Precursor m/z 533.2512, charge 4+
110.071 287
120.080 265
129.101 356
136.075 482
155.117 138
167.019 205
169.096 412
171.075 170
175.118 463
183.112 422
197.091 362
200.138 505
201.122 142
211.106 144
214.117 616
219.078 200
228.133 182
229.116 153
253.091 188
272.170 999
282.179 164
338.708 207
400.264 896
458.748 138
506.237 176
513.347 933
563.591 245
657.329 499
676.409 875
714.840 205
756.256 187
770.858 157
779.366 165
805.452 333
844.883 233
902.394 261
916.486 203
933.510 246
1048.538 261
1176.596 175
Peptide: VNLDMEDHQDQEYIKPR
Estimated confidence: 0.99
Share of listed intensity explained: 77%
Backbone bonds with an ion: 15 of 16
Protein: UBX domain-containing protein 2B (UBXN2B, Q14CS0)
Taxon: Homo sapiens
Precursor neutral mass: 2128.976 Da
Marked peaks: 272.170 (y2+) | 513.347 (y4+) | 400.264 (y3+) | 676.409 (y5+) | 214.117 (b2+) | 200.138 (int NL-CO) | 657.329 (y10++) | 136.075 (imm(Y)) | 175.118 (y1+) | 197.091 (b2-NH3+) | 805.452 (y6+) | 110.071 (imm(H)) | 1048.538 (y8+) | 902.394 (y14++) | 933.510 (y7+) | 563.591 (y13+++) | 844.883 (y13++) | 338.708 (y5++) | 714.840 (y11++) | 916.486 (y7-NH3+) | 253.091 (int DH) | 228.133 (int NL) | 1176.596 (y9+) | 779.366 (y12++) | 229.116 (int LD) | 201.122 (int LD-CO) | 458.748 (y7-NH3++)

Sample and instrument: This sample is of Homo sapiens origin. MS/MS fragmentation: HCD.